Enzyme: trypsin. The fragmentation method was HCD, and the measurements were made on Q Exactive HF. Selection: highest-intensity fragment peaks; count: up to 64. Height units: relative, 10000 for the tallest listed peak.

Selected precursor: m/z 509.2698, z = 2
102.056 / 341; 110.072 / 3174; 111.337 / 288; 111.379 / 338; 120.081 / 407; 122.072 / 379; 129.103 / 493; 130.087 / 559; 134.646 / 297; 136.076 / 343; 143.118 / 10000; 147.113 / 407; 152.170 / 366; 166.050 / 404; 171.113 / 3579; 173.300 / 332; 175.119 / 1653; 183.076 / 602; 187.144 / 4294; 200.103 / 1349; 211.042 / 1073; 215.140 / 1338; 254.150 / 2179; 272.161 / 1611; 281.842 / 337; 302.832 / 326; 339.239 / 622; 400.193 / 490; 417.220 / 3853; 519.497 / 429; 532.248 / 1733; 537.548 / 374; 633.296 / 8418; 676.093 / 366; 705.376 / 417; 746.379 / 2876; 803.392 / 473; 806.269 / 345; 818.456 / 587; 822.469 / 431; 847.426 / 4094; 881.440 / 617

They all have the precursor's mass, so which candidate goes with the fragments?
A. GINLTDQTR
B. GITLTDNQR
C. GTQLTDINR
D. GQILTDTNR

Candidate B, GITLTDNQR.

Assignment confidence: near certain, 99%
Marked peaks:
y1 +R	175.119
y3 +NQ	417.220
y4 +D	532.248
y5 +T	633.296
y6 +L	746.379
y7 +T	847.426
b2 +GI	171.113
b3 +T	272.161
y3-NH3	400.193
b3-H2O	254.150
a2	143.118
IT-CO internal	187.144
IT internal	215.140